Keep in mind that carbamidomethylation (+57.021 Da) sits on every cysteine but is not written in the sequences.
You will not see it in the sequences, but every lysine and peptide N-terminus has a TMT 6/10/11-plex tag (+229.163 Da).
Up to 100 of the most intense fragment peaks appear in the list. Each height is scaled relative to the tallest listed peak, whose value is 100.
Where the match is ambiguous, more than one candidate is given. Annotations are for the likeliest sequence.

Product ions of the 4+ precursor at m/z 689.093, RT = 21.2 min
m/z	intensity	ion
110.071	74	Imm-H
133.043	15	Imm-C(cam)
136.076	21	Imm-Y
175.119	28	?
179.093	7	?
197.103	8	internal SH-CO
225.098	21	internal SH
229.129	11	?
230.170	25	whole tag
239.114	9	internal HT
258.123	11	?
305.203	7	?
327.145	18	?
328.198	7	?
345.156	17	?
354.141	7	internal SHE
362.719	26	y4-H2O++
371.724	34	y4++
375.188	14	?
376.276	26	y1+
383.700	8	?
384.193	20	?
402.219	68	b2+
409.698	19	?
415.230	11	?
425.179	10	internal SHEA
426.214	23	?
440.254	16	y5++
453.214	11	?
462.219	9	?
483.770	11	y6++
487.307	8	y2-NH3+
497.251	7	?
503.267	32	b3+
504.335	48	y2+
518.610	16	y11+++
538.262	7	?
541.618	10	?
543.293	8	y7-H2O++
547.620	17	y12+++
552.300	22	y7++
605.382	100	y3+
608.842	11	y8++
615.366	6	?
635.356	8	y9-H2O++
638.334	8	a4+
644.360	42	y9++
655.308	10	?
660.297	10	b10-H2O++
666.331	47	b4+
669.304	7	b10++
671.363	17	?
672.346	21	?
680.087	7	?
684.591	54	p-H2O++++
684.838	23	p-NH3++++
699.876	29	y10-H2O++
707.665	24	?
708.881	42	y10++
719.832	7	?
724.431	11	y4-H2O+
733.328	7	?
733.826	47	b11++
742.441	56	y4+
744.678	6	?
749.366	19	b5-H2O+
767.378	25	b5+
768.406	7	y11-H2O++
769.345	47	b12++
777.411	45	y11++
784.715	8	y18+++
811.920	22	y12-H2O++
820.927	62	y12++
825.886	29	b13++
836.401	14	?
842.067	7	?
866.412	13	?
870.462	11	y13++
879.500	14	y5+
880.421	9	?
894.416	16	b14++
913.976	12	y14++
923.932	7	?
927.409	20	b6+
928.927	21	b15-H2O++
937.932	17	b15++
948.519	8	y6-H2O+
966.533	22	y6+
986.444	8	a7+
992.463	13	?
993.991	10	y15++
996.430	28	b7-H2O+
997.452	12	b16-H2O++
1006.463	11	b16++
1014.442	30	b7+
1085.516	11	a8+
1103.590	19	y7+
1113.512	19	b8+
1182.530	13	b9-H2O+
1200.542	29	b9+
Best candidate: GN(+0.98)TYTCSVSHEALHSHHTQK [98%]
Matched intensity: 80%; Bond coverage: 18 of 19

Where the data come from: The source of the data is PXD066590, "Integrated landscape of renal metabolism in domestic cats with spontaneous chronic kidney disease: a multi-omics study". The sample is from Felis catus. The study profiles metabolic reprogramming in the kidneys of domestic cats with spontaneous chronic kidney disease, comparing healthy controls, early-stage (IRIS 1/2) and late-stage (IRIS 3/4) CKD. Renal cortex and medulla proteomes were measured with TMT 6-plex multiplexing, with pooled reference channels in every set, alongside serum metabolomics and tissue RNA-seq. Recorded for this sample: material: kidney medulla. Proteins were proteolysed with trypsin. MS used: Orbitrap Fusion Lumos.